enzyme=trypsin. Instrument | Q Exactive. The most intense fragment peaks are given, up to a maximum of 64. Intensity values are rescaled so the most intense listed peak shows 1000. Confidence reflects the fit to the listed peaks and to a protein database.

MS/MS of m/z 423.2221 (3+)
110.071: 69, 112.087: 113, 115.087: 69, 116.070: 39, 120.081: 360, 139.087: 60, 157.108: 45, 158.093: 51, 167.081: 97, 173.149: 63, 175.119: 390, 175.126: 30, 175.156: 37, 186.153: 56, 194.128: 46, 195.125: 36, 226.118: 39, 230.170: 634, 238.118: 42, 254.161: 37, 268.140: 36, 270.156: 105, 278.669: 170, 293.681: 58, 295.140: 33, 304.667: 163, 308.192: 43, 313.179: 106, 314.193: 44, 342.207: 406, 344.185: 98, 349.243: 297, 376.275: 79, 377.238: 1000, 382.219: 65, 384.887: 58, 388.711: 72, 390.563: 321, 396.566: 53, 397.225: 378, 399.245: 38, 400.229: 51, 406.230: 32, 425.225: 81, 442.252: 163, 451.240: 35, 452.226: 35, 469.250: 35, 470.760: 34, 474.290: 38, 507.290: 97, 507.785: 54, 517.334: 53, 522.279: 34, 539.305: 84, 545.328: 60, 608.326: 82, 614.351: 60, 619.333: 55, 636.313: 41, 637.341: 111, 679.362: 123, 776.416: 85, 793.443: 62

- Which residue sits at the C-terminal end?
  It is arginine (R).

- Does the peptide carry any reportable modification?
  Yes. The peptide carries the following: a TMT 6/10/11-plex tag on the N-terminus and phosphorylation on S4.

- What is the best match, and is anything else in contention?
  [+229.1629]-FPAS[+79.9663]PQRR - 99%

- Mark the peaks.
  377.24: b1+ | 230.17: tag ion | 175.12: y1+ | 397.23: y7-H3PO4++ | 120.08: imm(F) | 390.56: parent-H3PO4+++ | 349.24: a1+ | 278.67: y4++ | 442.25: y3-NH3+ | 112.09: imm(R-NH3) | 313.18: y5-H3PO4++ | 270.16: y4-NH3++ | 539.31: y4-NH3+ | 382.22: PQR internal | 793.44: y7-H3PO4+ | 545.33: b3+ | 614.35: b4-H3PO4+ | 517.33: a3+ | 158.09: y1-NH3+ | 157.11: y1-H2O+ | 314.19: y2-NH3+ | 226.12: PQ internal | 474.29: b2+

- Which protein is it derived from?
  Cytoplasmic dynein 1 light intermediate chain 1 (DYNC1LI1, Q9Y6G9), residues 204 to 211.

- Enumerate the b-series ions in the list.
  b1, b2 and b3.

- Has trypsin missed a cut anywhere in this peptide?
  Cleavage did not occur after R7; the total is 1.

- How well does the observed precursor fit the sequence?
  Theoretical m/z = 423.2218, thus error = +0.6 ppm.